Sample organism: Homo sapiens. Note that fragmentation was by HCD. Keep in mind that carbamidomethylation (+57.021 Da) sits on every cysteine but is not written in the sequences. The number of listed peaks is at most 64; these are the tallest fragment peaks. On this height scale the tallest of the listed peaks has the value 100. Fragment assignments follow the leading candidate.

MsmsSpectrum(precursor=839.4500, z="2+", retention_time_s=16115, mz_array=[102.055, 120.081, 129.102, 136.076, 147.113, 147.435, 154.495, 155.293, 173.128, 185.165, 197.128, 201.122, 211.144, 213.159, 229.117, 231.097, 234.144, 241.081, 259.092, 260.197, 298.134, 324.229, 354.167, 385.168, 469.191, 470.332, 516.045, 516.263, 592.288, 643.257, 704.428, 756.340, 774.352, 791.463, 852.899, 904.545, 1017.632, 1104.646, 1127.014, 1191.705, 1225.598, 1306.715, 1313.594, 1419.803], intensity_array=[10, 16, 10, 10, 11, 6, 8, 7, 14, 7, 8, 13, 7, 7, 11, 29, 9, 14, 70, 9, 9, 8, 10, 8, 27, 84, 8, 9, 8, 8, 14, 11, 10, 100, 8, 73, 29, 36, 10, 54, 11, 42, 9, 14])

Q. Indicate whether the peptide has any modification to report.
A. Nope.

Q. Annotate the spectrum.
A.
y1 +K	147.113
y2 +L	260.197
y4 +PL	470.332
y6 +SF	704.428
y7 +S	791.463
y8 +I	904.545
y9 +L	1017.632
y10 +S	1104.646
y11 +S	1191.705
y12 +D	1306.715
y13 +L	1419.803
b2 +EE	259.092
b7	774.352
y1-H2O	129.102
b2-H2O	241.081
b3-H2O	354.167
b4-H2O	469.191
b6-H2O	643.257
b7-H2O	756.340
a1	102.055
a2	231.097
int SL-CO	173.128
int SL	201.122
int PL	211.144
int LD	229.117
int PLL	324.229
immonium F	120.081

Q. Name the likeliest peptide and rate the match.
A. EELDSSLISSFPLLK (99%)